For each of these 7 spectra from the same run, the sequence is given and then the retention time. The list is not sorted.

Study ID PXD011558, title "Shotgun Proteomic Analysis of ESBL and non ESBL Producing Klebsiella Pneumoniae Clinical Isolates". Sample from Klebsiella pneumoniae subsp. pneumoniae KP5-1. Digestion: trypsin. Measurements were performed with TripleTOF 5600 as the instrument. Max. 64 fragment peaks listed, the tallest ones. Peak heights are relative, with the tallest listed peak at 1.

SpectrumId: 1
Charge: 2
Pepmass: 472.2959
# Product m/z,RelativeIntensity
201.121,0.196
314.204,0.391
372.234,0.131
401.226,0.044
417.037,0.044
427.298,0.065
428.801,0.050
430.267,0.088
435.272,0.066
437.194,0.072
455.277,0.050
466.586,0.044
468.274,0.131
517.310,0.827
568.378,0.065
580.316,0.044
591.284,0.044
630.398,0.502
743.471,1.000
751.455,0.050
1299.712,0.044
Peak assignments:
| m/z | ion |
|---|---|
| 430.267 | y4 |
| 517.310 | y5 |
| 630.398 | y6 |
| 743.471 | y7 |
| 372.234 | y7++ |
| 428.801 | y8++ |
| 201.121 | b2 |
| 314.204 | b3 |
| 427.298 | b4 |
| 751.455 | b8-H2O |
What it could be:
1) SILLSALAR [very high, 99%]
RT (min): 32.4

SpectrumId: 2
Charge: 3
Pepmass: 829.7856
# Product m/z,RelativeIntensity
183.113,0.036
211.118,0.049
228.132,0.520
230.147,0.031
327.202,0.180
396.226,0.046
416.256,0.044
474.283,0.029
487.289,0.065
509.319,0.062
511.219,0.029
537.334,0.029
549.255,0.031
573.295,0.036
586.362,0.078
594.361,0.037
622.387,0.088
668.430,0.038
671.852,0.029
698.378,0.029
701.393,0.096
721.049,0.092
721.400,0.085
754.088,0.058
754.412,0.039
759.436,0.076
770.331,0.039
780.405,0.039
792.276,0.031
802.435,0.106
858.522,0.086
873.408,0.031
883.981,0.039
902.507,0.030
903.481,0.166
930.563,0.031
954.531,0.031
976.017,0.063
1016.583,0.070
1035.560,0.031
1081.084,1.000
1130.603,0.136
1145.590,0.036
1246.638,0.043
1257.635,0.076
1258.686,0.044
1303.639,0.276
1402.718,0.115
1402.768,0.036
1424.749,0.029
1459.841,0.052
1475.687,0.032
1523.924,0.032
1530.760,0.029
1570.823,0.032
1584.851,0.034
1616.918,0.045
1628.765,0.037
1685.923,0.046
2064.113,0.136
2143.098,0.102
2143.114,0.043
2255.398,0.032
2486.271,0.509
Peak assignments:
| m/z | ion |
|---|---|
| 416.256 | y4 |
| 487.289 | y5 |
| 586.362 | y6 |
| 701.393 | y7 |
| 802.435 | y8 |
| 903.481 | y9 |
| 1016.583 | y10 |
| 1246.638 | y12 |
| 1303.639 | y13 |
| 1402.718 | y14 |
| 976.017 | y19++ |
| 2064.113 | y20 |
| 1081.084 | y21++ |
| 721.049 | y21+++ |
| 1130.603 | y22++ |
| 754.088 | y22+++ |
| 228.132 | b2 |
| 327.202 | b3 |
| 537.334 | b5 |
| 594.361 | b6 |
| 1584.851 | b15 |
| 1685.923 | b16 |
| 2143.114 | y21-H2O |
| 930.563 | b9-H2O |
| 396.226 | internal PLGQ |
| 622.387 | internal PLGQIL |
| 754.412 | y22+++ isotope |
What it could be:
1) LNVPLGQILHVGDDLTTDVAGAIR [very high, 99%]
RT (min): 42.6

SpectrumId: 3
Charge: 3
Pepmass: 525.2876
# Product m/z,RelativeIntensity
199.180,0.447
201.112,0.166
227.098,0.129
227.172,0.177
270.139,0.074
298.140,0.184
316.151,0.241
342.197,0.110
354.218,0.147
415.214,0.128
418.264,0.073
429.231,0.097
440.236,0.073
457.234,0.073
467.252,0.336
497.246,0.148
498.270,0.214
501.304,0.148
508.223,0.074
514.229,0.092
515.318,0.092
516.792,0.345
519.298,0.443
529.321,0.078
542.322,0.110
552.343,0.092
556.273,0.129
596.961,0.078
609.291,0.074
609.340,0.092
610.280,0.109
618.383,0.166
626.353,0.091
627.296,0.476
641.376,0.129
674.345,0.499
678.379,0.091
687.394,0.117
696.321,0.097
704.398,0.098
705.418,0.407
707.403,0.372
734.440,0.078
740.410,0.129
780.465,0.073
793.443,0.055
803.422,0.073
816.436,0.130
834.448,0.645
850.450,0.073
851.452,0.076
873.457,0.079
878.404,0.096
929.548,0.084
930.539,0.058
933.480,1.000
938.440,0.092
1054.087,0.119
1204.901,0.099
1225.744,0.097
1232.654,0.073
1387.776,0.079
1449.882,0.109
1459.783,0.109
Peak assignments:
| m/z | ion |
|---|---|
| 440.236 | y4 |
| 497.246 | y5 |
| 707.403 | y7 |
| 933.480 | y9 |
| 467.252 | y9++ |
| 516.792 | y10++ |
| 1232.654 | y12 |
| 674.345 | y13++ |
| 227.172 | b2 |
| 342.197 | b3 |
| 429.231 | b4 |
| 542.322 | b5 |
| 641.376 | b6 |
| 199.180 | a2 |
| 519.298 | prec-H2O+++ |
| 227.098 | internal PE |
| 298.140 | internal IDS-H2O |
| 316.151 | internal IDS |
| 415.214 | internal DSIV |
What it could be:
1) LIDSIVPEPLGGAHR [high, 90%]
RT (min): 28.8

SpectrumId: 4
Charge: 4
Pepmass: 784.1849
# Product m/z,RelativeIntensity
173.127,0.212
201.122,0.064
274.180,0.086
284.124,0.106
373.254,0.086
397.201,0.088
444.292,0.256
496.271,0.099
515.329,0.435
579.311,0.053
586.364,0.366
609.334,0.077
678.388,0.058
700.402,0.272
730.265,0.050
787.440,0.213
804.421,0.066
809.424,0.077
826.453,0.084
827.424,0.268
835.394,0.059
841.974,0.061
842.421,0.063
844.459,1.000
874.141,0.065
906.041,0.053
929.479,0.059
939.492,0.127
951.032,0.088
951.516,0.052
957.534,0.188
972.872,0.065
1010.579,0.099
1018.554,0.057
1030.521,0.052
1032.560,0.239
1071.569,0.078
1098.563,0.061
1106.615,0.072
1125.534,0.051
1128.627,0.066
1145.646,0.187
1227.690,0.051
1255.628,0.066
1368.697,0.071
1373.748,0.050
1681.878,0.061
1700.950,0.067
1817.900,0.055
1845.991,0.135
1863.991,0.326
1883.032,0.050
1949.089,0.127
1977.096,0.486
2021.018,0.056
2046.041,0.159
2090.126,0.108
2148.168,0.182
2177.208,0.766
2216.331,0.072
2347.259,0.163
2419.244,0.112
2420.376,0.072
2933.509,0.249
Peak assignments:
| m/z | ion |
|---|---|
| 274.180 | y2 |
| 373.254 | y3 |
| 444.292 | y4 |
| 515.329 | y5 |
| 586.364 | y6 |
| 700.402 | y7 |
| 787.440 | y8 |
| 844.459 | y9 |
| 957.534 | y10 |
| 1106.615 | y21++ |
| 2933.509 | y28 |
| 201.122 | b2 |
| 609.334 | b12++ |
| 1373.748 | b13 |
| 951.032 | b18++ |
| 1032.560 | b19++ |
| 2177.208 | b20 |
| 1145.646 | b21++ |
| 2347.259 | b22 |
| 826.453 | y9-H2O |
| 827.424 | y9-NH3 |
| 1018.554 | y19-H2O++ |
| 2420.376 | y23-H2O |
| 579.311 | b6-H2O |
| 678.388 | b7-H2O |
| 1681.878 | b16-NH3 |
| 1883.032 | b18-H2O |
| 2046.041 | b19-H2O |
| 173.127 | a2 |
| 284.124 | internal PAD |
| 397.201 | internal LPAD |
| 496.271 | internal PADLV |
What it could be:
1) SLPADLVIIASHRPDITTYLLGSNAAAVVR [very high, 99%]
RT (min): 42.3

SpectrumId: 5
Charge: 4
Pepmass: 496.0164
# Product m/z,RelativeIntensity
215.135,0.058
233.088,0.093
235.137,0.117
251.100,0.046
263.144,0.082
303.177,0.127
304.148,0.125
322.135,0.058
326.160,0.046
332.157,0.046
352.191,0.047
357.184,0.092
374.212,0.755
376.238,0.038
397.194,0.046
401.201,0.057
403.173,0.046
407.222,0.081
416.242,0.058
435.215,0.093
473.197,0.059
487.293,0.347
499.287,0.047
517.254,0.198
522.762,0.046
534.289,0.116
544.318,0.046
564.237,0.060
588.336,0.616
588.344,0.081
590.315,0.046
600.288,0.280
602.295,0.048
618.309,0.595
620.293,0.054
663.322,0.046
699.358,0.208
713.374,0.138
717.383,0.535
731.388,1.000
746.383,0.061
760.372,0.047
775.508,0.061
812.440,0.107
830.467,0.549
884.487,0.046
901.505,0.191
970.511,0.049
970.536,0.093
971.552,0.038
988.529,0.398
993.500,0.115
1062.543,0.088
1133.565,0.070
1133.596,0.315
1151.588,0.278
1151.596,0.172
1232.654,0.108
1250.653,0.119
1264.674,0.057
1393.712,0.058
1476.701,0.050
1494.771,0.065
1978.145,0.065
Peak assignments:
| m/z | ion |
|---|---|
| 303.177 | y2 |
| 374.212 | y3 |
| 487.293 | y4 |
| 588.344 | y5 |
| 717.383 | y6 |
| 901.505 | y8 |
| 988.529 | y9 |
| 1250.653 | y11 |
| 517.254 | b5 |
| 618.309 | b6 |
| 731.388 | b7 |
| 830.467 | b8 |
| 993.500 | b9 |
| 1151.596 | b11 |
| 1264.674 | b12 |
| 1393.712 | b13 |
| 1494.771 | b14 |
| 357.184 | y3-NH3 |
| 699.358 | y6-H2O |
| 884.487 | y8-NH3 |
| 970.536 | y9-H2O |
| 1232.654 | y11-H2O |
| 600.288 | b6-H2O |
| 713.374 | b7-H2O |
| 812.440 | b8-H2O |
| 407.222 | b8-NH3++ |
| 1062.543 | b10-H2O |
| 1133.596 | b11-H2O |
| 590.315 | a6 |
| 215.135 | internal TI |
| 233.088 | internal YS-H2O |
| 251.100 | internal YS |
| 322.135 | internal YSA |
| 401.201 | internal SALE |
| 435.215 | internal YSAL |
| 971.552 | y9-H2O isotope |
What it could be:
1) KSTAETIVYSALETLAQR [very high, 99%]
RT (min): 42.7

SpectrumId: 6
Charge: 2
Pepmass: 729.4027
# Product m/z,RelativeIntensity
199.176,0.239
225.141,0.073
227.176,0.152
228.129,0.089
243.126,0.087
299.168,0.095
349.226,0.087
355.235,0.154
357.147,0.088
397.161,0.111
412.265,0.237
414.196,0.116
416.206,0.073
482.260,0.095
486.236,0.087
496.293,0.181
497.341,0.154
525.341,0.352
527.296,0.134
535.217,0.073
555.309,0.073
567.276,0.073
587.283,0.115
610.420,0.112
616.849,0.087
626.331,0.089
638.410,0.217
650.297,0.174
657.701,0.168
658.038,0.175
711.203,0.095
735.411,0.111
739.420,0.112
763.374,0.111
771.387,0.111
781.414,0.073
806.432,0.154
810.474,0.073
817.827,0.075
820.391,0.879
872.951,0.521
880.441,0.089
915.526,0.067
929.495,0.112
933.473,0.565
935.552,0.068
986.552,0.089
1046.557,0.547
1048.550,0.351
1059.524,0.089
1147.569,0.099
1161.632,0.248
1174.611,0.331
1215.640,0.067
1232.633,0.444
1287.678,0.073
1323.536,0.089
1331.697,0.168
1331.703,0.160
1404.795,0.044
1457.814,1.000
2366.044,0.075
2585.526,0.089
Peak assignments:
| m/z | ion |
|---|---|
| 650.297 | y5 |
| 763.374 | y6 |
| 820.391 | y7 |
| 933.473 | y8 |
| 1046.557 | y9 |
| 1174.611 | y11 |
| 1287.678 | y12 |
| 412.265 | b5 |
| 525.341 | b6 |
| 638.410 | b7 |
| 497.341 | a6 |
| 610.420 | a7 |
| 1457.814 | prec |
| 228.129 | internal GLG |
| 299.168 | internal GLGA |
| 355.235 | internal LGAL |
What it could be:
1) IGLGALIGLSDSWR [very high, 99%]
RT (min): 42.2

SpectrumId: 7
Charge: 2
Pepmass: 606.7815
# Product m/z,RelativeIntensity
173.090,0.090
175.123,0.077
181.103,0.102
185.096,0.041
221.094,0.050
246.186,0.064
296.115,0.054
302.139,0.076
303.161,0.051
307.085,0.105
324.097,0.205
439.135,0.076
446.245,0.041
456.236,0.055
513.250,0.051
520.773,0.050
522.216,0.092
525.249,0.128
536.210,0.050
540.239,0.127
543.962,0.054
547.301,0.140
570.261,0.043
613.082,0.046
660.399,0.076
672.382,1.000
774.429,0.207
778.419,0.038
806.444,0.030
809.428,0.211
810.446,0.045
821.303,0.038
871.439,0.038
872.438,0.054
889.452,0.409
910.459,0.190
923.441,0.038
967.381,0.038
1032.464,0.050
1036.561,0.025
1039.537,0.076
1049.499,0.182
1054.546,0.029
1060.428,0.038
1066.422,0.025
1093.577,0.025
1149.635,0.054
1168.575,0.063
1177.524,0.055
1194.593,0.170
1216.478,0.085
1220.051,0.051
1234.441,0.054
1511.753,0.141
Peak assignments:
| m/z | ion |
|---|---|
| 246.186 | y2 |
| 446.245 | y4 |
| 547.301 | y5 |
| 660.399 | y6 |
| 774.429 | y7 |
| 889.452 | y8 |
| 1049.499 | y9 |
| 525.249 | y9++ |
| 324.097 | b2 |
| 439.135 | b3 |
| 967.381 | b8 |
| 1066.422 | b9 |
| 871.439 | y8-H2O |
| 872.438 | y8-NH3 |
| 1032.464 | y9-NH3 |
| 821.303 | b7-NH3 |
| 296.115 | a2 |
What it could be:
1) YC[Carbamidomethyl]DNLTAEVK [high, 90%]
RT (min): 21.1